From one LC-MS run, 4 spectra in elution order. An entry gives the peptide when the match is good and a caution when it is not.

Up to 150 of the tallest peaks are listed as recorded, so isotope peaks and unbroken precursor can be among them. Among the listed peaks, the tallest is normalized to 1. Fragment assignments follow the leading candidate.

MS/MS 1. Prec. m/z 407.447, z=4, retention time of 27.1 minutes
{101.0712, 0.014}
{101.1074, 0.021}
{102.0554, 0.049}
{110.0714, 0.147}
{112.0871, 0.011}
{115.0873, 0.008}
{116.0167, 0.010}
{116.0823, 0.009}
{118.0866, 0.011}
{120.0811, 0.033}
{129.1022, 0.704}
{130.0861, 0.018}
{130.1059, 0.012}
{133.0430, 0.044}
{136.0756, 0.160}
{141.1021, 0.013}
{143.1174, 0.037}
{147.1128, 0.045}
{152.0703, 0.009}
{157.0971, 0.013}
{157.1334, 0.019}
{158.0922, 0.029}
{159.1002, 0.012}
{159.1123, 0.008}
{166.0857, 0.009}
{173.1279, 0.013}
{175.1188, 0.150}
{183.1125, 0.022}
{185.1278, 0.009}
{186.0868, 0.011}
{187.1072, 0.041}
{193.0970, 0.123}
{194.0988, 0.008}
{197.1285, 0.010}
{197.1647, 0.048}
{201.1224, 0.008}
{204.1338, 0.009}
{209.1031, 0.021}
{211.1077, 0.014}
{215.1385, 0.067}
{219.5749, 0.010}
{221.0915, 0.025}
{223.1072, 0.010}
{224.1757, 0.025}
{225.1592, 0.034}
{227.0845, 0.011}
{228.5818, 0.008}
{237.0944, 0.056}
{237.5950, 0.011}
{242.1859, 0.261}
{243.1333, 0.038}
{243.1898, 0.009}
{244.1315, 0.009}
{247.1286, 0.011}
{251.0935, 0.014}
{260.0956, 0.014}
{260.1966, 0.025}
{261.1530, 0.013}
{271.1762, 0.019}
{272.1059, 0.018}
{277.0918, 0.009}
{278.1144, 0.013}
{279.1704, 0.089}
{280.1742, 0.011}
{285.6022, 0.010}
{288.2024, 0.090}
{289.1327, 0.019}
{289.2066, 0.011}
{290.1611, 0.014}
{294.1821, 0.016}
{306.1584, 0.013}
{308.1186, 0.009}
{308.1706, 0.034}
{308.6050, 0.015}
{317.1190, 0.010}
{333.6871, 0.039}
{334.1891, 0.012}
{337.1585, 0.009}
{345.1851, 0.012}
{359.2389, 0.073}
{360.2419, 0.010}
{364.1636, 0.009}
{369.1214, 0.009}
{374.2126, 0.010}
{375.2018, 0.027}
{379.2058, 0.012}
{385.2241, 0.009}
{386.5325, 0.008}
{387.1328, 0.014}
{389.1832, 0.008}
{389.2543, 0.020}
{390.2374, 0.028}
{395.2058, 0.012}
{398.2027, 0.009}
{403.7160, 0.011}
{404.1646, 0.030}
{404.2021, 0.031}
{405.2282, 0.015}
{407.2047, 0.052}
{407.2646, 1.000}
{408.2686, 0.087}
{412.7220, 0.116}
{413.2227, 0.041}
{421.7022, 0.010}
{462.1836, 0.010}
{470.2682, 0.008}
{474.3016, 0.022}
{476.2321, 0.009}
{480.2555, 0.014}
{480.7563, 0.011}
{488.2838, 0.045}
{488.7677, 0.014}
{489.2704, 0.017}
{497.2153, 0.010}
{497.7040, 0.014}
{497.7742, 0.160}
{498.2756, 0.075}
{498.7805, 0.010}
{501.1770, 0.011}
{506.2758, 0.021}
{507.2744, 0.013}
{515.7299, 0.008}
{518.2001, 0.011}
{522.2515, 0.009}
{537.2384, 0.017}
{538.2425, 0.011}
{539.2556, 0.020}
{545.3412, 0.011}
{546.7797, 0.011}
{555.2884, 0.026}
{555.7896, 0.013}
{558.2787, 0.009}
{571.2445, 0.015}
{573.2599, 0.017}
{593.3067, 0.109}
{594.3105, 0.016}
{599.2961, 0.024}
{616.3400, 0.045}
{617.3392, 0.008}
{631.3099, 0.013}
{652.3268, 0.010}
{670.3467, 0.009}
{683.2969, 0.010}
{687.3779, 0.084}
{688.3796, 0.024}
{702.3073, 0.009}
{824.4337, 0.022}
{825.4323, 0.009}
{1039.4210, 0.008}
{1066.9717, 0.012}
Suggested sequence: not identified

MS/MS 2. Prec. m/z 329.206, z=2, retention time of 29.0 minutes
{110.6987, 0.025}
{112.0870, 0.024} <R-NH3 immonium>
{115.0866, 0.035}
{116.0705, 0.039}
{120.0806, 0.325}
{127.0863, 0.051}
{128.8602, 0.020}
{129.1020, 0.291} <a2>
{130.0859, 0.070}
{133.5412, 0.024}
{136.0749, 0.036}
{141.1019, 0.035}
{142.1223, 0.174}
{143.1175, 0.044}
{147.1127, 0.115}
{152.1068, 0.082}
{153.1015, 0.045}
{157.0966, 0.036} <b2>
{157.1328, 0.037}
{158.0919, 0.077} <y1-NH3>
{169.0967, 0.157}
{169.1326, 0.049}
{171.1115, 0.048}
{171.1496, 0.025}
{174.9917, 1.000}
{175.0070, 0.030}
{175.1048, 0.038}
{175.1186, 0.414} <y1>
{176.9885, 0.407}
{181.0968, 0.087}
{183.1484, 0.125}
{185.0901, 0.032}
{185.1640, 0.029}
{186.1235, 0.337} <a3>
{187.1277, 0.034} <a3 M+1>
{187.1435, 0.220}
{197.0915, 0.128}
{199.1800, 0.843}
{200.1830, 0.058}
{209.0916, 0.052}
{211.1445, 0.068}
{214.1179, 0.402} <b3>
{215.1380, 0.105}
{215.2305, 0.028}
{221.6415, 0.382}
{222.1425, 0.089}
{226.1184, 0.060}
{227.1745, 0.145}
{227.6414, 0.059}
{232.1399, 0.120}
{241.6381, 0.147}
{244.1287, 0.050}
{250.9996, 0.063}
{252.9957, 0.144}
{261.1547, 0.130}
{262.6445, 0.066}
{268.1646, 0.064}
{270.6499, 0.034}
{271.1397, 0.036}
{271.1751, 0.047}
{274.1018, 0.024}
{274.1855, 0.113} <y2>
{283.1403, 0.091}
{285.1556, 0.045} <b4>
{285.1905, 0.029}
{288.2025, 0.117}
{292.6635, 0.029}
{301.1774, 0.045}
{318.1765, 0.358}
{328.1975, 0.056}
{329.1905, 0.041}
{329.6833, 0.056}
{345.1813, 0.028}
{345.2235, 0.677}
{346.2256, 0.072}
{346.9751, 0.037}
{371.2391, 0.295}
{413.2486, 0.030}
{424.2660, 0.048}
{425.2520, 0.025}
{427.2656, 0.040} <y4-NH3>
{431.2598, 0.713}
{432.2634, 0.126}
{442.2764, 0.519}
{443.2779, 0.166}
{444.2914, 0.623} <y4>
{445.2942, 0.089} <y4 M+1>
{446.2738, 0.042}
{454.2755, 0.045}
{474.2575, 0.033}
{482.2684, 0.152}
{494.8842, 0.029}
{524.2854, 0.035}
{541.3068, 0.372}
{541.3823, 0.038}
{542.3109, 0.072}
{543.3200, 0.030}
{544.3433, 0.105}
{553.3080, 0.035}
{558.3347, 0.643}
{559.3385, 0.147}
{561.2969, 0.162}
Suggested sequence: GVGAVVR
Posterior probability: 0.35

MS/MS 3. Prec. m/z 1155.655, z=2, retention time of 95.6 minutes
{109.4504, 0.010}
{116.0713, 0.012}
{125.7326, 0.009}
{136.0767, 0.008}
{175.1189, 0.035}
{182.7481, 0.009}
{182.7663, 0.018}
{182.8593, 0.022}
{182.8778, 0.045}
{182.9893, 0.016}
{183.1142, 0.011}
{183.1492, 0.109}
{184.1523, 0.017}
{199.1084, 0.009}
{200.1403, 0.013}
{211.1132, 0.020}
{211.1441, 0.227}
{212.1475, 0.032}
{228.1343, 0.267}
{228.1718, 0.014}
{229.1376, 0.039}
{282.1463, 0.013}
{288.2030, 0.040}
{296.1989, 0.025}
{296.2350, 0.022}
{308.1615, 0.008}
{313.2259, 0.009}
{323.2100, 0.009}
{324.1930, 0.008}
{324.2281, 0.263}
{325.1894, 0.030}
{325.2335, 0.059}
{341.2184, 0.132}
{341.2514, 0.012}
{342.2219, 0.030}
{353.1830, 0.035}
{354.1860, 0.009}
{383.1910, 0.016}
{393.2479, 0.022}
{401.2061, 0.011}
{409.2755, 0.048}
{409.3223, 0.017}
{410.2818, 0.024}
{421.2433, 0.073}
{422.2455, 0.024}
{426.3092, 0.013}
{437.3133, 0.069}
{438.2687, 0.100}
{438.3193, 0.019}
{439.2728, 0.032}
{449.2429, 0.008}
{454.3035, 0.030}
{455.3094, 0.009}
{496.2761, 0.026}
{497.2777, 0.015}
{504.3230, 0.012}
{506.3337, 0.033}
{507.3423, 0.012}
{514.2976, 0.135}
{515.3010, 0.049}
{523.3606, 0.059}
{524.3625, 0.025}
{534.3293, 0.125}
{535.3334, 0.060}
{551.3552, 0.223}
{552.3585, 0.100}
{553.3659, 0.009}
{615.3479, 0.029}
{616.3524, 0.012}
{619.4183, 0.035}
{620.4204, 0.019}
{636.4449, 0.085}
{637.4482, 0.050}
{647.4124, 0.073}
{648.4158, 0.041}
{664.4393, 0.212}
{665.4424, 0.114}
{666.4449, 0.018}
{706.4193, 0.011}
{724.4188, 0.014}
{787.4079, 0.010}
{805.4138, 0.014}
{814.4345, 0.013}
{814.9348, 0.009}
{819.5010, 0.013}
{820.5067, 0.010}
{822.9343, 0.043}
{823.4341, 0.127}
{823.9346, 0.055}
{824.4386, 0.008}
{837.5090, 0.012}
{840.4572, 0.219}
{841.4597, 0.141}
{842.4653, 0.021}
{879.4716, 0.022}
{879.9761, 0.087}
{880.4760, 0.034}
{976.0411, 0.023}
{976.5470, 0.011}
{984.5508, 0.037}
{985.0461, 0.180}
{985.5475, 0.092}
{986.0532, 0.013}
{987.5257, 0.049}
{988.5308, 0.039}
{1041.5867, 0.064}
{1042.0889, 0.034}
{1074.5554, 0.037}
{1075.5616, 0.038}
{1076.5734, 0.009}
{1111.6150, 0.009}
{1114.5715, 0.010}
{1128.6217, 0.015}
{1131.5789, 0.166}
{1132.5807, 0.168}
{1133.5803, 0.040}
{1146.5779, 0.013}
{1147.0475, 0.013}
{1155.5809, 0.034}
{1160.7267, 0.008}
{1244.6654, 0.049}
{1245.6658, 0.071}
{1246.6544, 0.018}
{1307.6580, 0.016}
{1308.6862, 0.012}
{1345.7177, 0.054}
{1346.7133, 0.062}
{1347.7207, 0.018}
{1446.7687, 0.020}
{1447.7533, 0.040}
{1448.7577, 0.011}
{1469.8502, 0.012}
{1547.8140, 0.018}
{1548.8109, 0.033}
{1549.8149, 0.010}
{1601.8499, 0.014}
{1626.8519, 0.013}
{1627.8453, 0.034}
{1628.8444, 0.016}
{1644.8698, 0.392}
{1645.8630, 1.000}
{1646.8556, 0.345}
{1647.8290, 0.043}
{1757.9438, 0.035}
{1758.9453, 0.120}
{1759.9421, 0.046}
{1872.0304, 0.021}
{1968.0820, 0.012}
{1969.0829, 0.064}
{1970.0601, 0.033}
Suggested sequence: none found

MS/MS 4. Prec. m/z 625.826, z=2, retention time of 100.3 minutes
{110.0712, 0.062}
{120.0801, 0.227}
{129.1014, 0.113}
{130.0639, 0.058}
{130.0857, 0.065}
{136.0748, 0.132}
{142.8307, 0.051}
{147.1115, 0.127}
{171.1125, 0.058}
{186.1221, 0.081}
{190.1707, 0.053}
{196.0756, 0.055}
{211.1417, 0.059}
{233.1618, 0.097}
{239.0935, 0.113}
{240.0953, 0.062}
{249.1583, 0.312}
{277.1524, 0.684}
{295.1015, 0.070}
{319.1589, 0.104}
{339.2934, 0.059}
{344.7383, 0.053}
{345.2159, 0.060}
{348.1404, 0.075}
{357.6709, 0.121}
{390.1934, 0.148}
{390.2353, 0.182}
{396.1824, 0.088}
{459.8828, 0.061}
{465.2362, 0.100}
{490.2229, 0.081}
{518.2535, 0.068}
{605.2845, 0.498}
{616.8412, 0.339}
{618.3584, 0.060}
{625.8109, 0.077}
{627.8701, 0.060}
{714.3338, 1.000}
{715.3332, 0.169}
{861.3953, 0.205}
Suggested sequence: none found

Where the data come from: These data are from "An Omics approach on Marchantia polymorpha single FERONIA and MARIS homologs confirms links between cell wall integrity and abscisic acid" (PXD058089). Organism: Marchantia polymorpha. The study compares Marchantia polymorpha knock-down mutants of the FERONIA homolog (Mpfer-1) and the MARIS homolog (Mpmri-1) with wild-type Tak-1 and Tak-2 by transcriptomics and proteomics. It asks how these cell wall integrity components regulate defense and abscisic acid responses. Enzyme: trypsin. Spectra were recorded on Q Exactive Plus using HCD fragmentation.